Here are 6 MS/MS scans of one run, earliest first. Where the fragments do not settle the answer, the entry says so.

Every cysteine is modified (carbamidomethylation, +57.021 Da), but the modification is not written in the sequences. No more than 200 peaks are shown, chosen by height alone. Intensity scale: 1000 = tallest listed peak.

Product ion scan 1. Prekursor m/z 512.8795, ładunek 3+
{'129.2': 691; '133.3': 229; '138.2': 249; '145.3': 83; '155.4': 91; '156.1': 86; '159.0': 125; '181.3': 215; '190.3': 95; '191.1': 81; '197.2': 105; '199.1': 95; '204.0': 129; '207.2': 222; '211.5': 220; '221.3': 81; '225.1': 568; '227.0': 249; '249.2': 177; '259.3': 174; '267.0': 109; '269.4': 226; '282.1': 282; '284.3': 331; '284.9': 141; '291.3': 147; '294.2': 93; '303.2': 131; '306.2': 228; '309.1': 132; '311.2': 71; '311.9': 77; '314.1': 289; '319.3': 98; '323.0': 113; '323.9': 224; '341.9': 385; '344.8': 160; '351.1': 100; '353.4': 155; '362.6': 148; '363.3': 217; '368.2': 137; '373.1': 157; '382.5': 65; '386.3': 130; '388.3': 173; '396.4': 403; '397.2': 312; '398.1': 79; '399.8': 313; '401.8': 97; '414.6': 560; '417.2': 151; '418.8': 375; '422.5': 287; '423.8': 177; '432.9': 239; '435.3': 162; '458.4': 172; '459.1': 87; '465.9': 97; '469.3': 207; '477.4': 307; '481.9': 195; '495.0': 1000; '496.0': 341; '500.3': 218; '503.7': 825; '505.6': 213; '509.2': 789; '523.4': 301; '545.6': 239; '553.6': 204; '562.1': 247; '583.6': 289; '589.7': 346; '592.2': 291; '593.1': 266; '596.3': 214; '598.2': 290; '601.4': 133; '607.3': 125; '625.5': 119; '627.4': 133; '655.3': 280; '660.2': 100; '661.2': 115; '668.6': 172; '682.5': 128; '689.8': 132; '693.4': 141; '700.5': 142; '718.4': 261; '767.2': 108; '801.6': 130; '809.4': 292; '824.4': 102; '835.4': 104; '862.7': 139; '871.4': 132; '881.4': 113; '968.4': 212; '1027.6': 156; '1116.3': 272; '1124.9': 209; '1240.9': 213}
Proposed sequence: SNVGTSGDHDDSAM(+15.99)K
Probability correct: 90%
Bonds covered: 5 of 14
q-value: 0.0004
Order not fixed by the main ion series: S1-T5, S6-D8, D11-A13, M14-K15
Annotated peaks:
294.2  y2
284.3  y5^2
341.9  y6^2
459.1  b5
718.4  b8
129.2  y1-H2O

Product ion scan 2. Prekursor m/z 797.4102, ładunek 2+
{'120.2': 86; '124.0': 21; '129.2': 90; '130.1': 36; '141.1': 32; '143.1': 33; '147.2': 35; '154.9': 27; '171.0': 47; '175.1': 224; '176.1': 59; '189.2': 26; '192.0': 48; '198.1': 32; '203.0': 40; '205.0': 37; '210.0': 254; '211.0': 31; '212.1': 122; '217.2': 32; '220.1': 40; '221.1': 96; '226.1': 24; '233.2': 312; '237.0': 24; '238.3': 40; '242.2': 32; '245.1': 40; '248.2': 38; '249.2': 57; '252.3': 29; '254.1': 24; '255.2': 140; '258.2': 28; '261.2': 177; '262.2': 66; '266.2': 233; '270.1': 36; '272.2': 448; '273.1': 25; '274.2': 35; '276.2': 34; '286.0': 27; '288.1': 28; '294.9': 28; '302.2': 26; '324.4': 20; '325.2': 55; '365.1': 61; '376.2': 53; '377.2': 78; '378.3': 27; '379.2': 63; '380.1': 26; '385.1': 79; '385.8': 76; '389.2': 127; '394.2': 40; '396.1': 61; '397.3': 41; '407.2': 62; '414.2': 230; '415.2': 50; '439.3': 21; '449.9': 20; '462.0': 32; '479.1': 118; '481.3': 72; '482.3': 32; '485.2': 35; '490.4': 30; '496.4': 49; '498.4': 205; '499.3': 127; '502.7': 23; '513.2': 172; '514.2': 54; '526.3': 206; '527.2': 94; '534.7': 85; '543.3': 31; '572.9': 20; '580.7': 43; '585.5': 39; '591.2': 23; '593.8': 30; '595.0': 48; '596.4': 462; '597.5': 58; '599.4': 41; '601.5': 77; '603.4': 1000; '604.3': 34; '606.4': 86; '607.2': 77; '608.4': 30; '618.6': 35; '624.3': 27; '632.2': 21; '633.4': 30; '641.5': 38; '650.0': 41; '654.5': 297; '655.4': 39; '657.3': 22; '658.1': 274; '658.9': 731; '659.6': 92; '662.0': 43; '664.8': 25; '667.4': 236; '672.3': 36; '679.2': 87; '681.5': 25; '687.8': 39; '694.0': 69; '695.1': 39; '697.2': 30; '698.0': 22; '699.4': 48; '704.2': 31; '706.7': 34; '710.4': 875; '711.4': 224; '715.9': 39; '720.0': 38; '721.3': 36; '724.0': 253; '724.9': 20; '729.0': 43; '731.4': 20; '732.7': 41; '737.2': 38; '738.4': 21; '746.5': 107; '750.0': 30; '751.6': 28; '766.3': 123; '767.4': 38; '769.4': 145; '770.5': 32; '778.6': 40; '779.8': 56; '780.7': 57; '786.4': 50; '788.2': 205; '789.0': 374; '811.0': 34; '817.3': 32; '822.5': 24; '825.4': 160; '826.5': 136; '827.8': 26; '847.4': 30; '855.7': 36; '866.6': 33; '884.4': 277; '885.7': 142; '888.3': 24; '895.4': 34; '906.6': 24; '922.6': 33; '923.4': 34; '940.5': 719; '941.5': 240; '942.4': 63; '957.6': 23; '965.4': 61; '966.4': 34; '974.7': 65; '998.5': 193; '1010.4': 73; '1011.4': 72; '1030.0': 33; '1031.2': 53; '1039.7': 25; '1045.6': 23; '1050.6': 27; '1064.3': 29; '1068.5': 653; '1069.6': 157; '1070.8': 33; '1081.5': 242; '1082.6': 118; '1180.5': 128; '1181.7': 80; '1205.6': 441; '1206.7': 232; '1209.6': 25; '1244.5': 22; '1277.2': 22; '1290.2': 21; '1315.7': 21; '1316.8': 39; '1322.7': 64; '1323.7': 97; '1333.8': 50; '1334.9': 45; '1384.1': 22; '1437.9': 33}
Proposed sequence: LLDGPRGWDASPGPR
Probability correct: 99%
Bonds covered: 4 of 14
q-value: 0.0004
Order not fixed by the main ion series: L1-W8, D9-A10, S11-G13
Annotated peaks:
175.1  y1
272.2  y2
513.2  y5
699.4  y7
895.4  b8
1081.5  b10
1322.7  b13
710.4  b14^2
255.2  y2-NH3
788.2  precursor-H2O^2
514.2  y5 isotope
1082.6  b10 isotope

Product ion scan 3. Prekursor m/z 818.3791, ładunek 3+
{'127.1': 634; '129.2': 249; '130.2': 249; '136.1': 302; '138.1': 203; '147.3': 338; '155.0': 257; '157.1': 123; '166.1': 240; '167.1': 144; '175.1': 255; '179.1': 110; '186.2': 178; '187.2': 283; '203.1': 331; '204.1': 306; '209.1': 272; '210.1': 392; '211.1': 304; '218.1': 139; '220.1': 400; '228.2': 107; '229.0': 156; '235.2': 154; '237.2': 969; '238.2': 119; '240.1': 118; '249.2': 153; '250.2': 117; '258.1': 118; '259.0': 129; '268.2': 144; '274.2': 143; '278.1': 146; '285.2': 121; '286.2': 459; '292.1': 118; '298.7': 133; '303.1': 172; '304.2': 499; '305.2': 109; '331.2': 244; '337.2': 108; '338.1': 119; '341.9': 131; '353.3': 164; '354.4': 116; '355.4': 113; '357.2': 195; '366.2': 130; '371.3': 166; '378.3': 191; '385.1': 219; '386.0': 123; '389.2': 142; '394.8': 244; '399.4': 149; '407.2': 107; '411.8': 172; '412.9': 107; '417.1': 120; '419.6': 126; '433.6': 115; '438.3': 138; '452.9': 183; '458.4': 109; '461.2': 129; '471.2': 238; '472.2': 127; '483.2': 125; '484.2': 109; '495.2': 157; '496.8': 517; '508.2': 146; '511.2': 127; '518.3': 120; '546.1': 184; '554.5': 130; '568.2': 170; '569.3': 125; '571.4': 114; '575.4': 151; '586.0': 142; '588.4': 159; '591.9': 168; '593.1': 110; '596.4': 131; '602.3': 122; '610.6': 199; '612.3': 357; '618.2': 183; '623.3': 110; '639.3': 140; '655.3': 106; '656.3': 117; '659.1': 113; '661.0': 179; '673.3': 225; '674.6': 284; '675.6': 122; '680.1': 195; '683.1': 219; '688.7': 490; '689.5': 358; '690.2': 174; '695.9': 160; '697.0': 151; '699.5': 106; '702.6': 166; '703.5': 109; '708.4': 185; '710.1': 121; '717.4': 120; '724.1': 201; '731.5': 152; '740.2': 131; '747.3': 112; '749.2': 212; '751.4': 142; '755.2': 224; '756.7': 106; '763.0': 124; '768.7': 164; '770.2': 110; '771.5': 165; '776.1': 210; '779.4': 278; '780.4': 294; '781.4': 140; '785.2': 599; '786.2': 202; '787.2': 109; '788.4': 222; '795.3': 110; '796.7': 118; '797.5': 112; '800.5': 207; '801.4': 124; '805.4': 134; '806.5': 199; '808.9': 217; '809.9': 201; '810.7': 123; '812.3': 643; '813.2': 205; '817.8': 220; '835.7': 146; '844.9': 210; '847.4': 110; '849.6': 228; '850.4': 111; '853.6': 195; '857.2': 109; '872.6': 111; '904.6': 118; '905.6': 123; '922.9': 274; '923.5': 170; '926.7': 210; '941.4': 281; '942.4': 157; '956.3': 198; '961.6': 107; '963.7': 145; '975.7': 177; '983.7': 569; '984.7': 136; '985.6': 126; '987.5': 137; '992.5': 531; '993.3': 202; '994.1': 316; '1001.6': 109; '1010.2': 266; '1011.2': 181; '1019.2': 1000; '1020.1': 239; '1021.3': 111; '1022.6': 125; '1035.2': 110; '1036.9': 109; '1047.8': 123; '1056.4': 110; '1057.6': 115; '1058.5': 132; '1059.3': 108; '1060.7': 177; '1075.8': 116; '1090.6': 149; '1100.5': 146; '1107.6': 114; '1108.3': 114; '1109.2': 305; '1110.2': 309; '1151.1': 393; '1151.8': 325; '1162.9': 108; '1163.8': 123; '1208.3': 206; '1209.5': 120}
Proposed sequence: SDTIANYELVYKDGEHGEEQR
Probability correct: 99%
Bonds covered: 13 of 20
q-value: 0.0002
Order not fixed by the main ion series: S1-D2, V10-K12, H16-E19, Q20-R21
Annotated peaks:
303.1  y2
755.2  y6
941.4  y8
1056.4  y9
724.1  y12^2
780.4  y13^2
844.9  y14^2
926.7  y15^2
983.7  y16^2
1019.2  y17^2
203.1  b2
304.2  b3
417.1  b4
602.3  b6
699.5  b12^2
785.2  b14^2
175.1  y1 or a2
286.2  b3-H2O or y2-NH3
618.2  y5 or y15^3
812.3  precursor-H2O^3
136.1  Y immonium
942.4  y8 isotope

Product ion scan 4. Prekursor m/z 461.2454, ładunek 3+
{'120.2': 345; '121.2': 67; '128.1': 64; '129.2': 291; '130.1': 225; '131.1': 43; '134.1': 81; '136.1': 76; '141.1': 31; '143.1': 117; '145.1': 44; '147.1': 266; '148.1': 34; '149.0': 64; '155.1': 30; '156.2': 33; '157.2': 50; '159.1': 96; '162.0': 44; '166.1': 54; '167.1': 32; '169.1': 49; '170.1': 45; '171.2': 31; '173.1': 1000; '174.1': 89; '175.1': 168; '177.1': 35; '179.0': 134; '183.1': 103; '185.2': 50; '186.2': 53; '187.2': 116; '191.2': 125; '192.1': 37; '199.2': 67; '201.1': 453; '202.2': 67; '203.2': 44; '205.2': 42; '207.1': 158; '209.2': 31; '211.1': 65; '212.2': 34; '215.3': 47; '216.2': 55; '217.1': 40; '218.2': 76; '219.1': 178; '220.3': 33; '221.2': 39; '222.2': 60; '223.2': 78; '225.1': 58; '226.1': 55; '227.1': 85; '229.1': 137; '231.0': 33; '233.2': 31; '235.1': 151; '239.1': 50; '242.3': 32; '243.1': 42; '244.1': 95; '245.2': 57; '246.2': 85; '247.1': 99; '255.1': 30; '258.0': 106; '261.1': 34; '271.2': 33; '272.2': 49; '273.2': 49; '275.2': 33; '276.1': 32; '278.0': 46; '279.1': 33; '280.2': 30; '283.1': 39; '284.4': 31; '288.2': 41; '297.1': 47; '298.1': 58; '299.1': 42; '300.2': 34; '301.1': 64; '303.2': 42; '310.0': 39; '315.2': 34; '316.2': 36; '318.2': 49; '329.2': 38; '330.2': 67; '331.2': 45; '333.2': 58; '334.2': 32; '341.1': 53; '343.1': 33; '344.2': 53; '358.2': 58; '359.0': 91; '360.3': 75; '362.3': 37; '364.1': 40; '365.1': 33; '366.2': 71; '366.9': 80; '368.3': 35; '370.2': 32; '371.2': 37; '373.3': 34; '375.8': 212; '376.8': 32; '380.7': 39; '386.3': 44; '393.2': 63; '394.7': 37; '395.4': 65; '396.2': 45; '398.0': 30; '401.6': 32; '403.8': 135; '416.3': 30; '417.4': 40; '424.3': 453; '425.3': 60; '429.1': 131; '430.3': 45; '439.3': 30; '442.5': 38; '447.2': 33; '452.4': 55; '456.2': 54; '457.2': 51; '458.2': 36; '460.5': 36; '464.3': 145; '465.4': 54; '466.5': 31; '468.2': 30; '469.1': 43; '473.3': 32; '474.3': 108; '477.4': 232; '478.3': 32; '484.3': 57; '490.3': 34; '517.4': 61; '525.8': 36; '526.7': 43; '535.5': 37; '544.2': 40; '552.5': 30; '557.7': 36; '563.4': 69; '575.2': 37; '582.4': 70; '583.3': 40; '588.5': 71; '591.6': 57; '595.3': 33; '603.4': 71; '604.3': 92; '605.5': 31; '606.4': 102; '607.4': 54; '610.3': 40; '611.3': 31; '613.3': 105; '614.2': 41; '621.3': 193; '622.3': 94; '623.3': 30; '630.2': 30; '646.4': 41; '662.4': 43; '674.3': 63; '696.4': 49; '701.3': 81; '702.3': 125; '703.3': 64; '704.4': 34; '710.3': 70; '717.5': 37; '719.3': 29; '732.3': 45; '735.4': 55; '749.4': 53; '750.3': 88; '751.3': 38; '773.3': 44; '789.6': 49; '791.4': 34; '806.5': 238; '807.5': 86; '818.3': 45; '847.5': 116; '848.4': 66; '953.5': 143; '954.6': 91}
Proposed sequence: GEAGLPGAPGFPGVR
Probability correct: 75%
Alternatives: other (prob. 25%)
Annotated peaks:
175.1  y1
429.1  y9^2
187.2  b2
258.0  b3
750.3  b9
375.8  b9^2
604.3  b14^2
159.1  a2
120.2  F immonium
751.3  b9 isotope

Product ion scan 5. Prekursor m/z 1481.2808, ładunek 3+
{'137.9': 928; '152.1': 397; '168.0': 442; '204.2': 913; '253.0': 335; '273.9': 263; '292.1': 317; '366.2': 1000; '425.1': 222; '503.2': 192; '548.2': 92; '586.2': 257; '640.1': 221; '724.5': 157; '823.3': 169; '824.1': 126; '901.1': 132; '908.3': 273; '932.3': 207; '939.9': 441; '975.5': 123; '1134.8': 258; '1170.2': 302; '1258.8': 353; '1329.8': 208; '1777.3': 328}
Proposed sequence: NVEDNCRLFPNKDQQNSDTDSFGDACDNCPNVPNNDQK
Probability correct: 60%
Alternatives: other (prob. 40%)
Annotated peaks:
253.0  y4^2
823.3  y14^2
1134.8  y20^2
1777.3  y31^2

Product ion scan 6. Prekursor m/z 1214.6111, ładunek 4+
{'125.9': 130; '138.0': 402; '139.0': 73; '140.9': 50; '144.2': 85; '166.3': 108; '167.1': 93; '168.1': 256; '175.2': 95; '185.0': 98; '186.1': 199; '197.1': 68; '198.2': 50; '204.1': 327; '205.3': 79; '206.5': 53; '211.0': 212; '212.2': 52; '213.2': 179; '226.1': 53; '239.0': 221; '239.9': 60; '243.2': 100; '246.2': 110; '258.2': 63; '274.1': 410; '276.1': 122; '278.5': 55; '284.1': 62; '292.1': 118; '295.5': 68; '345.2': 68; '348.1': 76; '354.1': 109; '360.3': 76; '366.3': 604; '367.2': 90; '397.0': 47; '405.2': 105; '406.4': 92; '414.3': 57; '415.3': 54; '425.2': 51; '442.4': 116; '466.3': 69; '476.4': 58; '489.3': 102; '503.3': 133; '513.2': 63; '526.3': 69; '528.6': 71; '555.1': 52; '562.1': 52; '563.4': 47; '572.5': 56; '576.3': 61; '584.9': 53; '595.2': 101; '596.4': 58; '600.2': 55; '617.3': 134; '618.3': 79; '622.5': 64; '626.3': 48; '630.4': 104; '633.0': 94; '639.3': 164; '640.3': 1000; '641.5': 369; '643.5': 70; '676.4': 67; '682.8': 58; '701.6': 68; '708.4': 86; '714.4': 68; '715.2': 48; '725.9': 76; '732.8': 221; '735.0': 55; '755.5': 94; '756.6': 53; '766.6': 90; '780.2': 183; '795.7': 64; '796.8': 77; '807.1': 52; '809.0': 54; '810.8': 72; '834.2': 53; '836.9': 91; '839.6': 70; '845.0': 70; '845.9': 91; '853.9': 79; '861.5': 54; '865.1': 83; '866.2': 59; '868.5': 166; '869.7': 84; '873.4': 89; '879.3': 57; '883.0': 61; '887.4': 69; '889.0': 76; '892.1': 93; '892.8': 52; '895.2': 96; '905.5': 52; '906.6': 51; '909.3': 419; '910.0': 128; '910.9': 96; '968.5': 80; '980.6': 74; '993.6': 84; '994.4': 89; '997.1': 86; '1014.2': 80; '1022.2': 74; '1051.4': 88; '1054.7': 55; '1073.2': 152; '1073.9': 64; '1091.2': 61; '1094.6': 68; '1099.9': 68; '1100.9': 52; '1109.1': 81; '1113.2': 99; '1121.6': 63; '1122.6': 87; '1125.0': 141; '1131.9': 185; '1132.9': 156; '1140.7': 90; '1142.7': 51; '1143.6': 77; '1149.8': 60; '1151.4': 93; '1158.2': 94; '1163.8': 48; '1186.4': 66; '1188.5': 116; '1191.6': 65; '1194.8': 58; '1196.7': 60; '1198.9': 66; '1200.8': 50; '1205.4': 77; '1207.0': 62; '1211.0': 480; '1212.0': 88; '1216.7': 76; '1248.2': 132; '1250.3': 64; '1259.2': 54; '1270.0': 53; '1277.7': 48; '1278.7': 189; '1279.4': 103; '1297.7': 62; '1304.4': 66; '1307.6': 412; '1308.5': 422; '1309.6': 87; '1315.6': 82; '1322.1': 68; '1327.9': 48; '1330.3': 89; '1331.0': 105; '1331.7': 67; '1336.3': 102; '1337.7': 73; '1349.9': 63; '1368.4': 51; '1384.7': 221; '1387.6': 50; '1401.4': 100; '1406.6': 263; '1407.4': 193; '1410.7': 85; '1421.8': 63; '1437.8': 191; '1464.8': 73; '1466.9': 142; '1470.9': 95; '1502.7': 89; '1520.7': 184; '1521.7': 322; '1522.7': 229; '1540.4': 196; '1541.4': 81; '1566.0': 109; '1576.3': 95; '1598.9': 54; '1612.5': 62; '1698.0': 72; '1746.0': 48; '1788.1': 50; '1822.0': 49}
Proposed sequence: FGQEQCVQWLHLLSLSVVCCIFITQPLMVCLM(+15.99)ALGFAWKR
Probability correct: 25%
Alternatives: FGQEQCVQWLHLLSLSVVCCIFITQPLM(+15.99)VCLMALGFAWKR (prob. 20%); other (prob. 55%)
The fragments leave the site open.
Annotated peaks for the leading candidate:
175.2  y1
489.3  y3
1598.9  y13
1073.2  y27^3

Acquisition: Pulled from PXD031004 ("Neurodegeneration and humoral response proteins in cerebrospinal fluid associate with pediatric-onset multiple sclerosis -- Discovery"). Source species: Homo sapiens. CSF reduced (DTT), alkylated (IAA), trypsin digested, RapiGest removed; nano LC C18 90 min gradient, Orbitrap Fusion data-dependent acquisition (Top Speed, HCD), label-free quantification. The sample: material: cerebrospinal fluid; time: first demyelinating attack. The proteins underwent trypsin digestion. The peptides were measured on Orbitrap Fusion. The fragment scans are low resolution (about ±0.5 m/z).